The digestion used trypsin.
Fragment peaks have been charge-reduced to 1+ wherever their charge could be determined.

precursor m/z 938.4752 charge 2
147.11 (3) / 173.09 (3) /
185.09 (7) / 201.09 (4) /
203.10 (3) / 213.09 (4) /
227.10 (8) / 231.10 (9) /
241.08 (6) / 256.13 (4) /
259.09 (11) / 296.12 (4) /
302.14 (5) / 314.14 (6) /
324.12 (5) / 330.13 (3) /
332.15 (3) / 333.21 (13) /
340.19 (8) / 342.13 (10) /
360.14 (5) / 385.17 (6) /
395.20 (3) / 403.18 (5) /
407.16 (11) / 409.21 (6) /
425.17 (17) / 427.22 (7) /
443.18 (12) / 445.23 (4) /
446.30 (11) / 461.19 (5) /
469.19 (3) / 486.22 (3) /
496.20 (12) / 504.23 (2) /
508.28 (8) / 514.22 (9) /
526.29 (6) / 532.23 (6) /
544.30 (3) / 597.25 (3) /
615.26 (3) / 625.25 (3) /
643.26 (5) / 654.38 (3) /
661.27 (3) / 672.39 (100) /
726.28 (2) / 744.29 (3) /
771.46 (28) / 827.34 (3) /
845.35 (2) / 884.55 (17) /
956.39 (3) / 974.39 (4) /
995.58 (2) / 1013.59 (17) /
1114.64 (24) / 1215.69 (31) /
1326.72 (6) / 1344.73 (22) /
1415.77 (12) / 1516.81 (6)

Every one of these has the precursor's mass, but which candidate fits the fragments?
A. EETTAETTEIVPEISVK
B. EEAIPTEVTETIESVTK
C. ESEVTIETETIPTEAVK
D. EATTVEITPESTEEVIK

Answer: A

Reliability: 0.99
Assigned peaks: 147.11 [y1], 333.21 [y3], 446.30 [y4], 672.39 [y6], 771.46 [y7], 884.55 [y8], 1013.59 [y9], 1114.64 [y10], 1215.69 [y11], 1344.73 [y12], 1415.77 [y13], 1516.81 [y14], 259.09 [b2], 360.14 [b3], 461.19 [b4], 532.23 [b5], 661.27 [b6], 654.38 [y6-H2O], 995.58 [y9-H2O], 1326.72 [y12-H2O], 241.08 [b2-H2O], 342.13 [b3-H2O], 443.18 [b4-H2O], 514.22 [b5-H2O], 643.26 [b6-H2O], 845.35 [b8-H2O], 974.39 [b9-H2O], 231.10 [a2], 332.15 [a3], 504.23 [a5], 173.09 [TA internal], 185.09 [TT-H2O internal], 201.09 [AE internal], 203.10 [TT internal], 227.10 [PE internal], 302.14 [TAE internal], 340.19 [PEI internal], 403.18 [ETTA internal], 427.22 [PEIS internal], 445.23 [TTEI internal], 526.29 [PEISV internal]